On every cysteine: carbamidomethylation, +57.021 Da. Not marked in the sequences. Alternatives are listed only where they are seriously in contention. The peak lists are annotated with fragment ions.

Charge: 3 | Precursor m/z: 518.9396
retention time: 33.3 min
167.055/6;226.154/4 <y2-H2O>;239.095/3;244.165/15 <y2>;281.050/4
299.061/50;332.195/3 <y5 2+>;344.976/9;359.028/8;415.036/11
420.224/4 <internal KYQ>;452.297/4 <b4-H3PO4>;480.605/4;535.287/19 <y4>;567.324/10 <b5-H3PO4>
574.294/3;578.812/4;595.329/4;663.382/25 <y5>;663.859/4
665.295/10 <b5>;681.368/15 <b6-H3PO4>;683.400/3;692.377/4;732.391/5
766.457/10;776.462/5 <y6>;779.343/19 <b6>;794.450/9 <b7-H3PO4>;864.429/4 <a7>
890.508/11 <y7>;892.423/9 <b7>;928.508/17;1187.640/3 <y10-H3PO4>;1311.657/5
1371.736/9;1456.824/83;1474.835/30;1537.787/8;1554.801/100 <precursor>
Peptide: IRS(ph)IDNIKYQPK
Confidence in the match: 0.99
Calculated monoisotopic mass: 1553.7967 Da
Explained intensity: 49%
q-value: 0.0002
Protein: Microtubule-associated protein (LOC113053035, A0A6P6KM76)
Location: 1564-1575
Neutral mass: 1553.797 Da

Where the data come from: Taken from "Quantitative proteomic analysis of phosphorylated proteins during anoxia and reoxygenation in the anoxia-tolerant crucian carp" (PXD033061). Species: Carassius carassius. Experimental condition: material: brain; extract: phosphopeptides (TiO2 enrichment). The protease used was trypsin. The data come from Q Exactive.